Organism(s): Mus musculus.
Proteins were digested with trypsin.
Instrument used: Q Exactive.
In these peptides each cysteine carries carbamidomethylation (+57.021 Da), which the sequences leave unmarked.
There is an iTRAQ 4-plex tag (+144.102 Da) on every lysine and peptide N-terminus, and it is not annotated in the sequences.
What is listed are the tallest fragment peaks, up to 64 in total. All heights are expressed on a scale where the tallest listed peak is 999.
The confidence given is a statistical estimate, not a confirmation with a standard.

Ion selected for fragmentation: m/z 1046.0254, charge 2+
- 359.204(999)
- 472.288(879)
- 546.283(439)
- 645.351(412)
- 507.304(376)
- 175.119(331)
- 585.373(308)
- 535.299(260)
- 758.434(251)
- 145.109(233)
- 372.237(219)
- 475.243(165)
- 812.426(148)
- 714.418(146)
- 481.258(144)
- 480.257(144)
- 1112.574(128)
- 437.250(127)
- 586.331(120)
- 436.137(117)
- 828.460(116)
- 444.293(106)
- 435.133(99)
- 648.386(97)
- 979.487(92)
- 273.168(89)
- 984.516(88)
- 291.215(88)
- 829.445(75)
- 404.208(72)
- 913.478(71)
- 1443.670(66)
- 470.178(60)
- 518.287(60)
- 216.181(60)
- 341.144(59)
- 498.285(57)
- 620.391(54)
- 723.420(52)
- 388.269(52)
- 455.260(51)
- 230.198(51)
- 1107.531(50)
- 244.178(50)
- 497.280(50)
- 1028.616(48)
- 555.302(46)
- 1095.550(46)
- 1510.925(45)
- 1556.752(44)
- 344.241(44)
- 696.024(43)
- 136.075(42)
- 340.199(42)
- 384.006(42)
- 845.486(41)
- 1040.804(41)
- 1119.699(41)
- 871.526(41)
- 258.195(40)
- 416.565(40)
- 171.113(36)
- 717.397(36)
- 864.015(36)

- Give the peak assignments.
  y1 +R: 175.12
y4 +PTV: 472.29
y5 +N: 586.33
y7 +PE: 812.43
y8 +T: 913.48
y9 +A: 984.52
y10 +Q: 1112.57
y13 +SED: 1443.67
y14 +L: 1556.75
b1 +L: 258.20
b3 +GG: 372.24
b4 +Y: 535.30
b5 +L: 648.39
b8 +SED: 979.49
y4-NH3: 455.26
y10-NH3: 1095.55
b6-H2O: 717.40
a1: 230.20
a3: 344.24
a4: 507.30
a5: 620.39
int(PEN): 341.14
immonium Y: 136.08
tag ion: 145.11

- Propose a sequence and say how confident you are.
  LGGYLSEDQATPENPTVR
Est. probability: 0.99

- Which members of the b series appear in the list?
  b1, b3, b4, b5 and b8.